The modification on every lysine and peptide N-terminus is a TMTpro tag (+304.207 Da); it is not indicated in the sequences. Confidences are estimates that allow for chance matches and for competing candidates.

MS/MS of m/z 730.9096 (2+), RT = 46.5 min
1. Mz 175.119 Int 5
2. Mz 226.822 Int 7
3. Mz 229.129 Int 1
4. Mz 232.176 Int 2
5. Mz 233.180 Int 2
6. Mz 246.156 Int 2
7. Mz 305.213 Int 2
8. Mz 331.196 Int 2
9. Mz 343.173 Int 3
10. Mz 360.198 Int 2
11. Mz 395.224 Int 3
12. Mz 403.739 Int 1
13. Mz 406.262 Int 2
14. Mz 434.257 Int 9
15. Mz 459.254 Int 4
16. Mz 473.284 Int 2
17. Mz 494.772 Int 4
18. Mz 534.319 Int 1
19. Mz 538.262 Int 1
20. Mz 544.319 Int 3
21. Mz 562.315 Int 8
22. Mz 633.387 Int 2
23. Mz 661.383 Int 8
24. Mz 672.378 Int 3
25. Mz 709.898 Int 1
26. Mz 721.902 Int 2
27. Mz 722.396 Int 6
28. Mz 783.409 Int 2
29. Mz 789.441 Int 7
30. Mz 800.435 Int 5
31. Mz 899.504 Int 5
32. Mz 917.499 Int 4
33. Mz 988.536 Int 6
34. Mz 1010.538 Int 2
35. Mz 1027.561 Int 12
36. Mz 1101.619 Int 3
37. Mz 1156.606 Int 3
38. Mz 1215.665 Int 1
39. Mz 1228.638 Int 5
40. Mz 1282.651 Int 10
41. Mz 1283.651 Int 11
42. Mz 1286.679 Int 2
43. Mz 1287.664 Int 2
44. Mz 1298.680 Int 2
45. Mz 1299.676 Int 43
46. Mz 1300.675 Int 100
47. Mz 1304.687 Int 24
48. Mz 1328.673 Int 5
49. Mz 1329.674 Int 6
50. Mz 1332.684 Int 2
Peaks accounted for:
175.119 → y1
246.156 → y2
360.198 → y3
473.284 → y4
544.319 → y5
672.378 → y6
800.435 → y7
899.504 → y8
1027.561 → y9
434.257 → b1
562.315 → b2
661.383 → b3
789.441 → b4
917.499 → b5
988.536 → b6
1101.619 → b7
1215.665 → b8
229.129 → y2-NH3
343.173 → y3-NH3
783.409 → y7-NH3
1010.538 → y9-NH3
406.262 → a1
534.319 → a2
633.387 → a3
721.902 → precursor-H2O++
722.396 → precursor-NH3++
305.213 → intact tag
Proposed peptide: EQVQQALNAR (confidence 99%)
Formula: C55[13C]7H106N18[15N]2O20
Monoisotopic mass: 1459.8068 Da
Explained intensity: 31%
Bond coverage: 9 of 9
Observed mass: 1459.805 Da

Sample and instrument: Digestion: trypsin. The experiment used Orbitrap Fusion Lumos as its mass spectrometer.